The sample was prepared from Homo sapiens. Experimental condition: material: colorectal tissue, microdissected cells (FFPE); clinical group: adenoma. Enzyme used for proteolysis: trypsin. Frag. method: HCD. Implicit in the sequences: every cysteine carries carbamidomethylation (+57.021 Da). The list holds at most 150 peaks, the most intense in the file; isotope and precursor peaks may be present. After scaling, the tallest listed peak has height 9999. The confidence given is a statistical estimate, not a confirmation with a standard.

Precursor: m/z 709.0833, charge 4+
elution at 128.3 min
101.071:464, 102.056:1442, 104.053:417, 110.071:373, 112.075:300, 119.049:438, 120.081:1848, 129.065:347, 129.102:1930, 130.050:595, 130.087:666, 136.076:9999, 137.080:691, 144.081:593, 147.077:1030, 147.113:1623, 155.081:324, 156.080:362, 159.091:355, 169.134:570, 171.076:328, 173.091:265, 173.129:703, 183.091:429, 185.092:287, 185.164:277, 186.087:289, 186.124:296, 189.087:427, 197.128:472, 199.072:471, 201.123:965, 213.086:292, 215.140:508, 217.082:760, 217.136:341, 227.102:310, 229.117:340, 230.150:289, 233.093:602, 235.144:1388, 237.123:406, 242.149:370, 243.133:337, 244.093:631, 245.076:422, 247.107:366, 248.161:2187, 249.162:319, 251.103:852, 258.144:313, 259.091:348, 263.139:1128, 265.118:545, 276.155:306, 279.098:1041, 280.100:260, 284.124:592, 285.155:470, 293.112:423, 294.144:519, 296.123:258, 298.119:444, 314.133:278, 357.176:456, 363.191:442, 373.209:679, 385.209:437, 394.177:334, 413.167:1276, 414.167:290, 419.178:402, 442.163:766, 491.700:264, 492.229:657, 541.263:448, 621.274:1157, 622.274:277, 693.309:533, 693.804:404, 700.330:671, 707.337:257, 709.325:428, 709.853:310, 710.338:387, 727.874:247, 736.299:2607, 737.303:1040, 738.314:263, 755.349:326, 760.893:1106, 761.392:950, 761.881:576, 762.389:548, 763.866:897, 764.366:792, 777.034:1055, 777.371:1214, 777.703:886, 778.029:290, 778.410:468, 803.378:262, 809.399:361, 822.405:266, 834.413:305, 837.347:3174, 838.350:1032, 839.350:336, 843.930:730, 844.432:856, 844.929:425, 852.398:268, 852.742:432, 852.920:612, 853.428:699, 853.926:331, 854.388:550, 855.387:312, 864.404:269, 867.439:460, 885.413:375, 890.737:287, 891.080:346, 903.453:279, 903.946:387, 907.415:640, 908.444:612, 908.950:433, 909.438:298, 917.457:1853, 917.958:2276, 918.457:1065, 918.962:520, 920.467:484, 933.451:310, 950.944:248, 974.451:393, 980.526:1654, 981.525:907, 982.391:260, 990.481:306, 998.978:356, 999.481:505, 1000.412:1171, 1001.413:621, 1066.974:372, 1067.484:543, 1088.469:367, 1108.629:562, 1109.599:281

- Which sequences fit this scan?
  YDYVGRLLKPGEEPSEYTDEEDTK (secure, 99%)

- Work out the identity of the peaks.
  imm. E	102.056
y1-H2O	129.102
y1-NH3	130.087
imm. Y	136.076
imm. Y iso1	137.080
y1	147.113
internal PG	155.081
y3-H2O++	173.091
internal PS	185.092
internal SE-CO	189.087
internal SE-H2O	199.072
internal SE	217.082
internal EP	227.102
y2-H2O	230.150
internal YV-CO	235.144
internal YT-CO	237.123
internal DE	245.076
internal YT-H2O	247.107
y2	248.161
y2 iso1	249.162
a2	251.103
internal EE	259.091
internal YV	263.139
internal YT	265.118
b2	279.098
b2 iso1	280.100
internal PGE	284.124
internal EY	293.112
internal EPS-H2O	296.123
internal EPS	314.133
y3	363.191
internal PGEE	413.167
internal PGEE iso1	414.167
y7++	419.178
b3	442.163
y8-H2O++	491.700
y4	492.229
y5	621.274
y5 iso1	622.274
y6	736.299
y6 iso1	737.303
b13++	760.893
b13++ iso1	761.392
y7	837.347
y7 iso1	838.350
y7 iso2	839.350
b15-H2O++	843.930
b15-H2O++ iso1	844.432
b15-H2O++ iso2	844.929
b7	867.439
b16-H2O++	908.444
b16-H2O++ iso1	908.950
b16++	917.457
b16++ iso1	917.958
b16++ iso2	918.457
b16++ iso3	918.962
b8	980.526
b8 iso1	981.525
y8-H2O	982.391
b17-NH3++	990.481
b17++	998.978
b17++ iso1	999.481
y8	1000.412
y8 iso1	1001.413
b9	1108.629

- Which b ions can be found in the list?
  b2, b3, b7, b8, b9, b13, b16 and b17.

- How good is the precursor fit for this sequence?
  Calc. m/z 709.0817, error +2.2 ppm.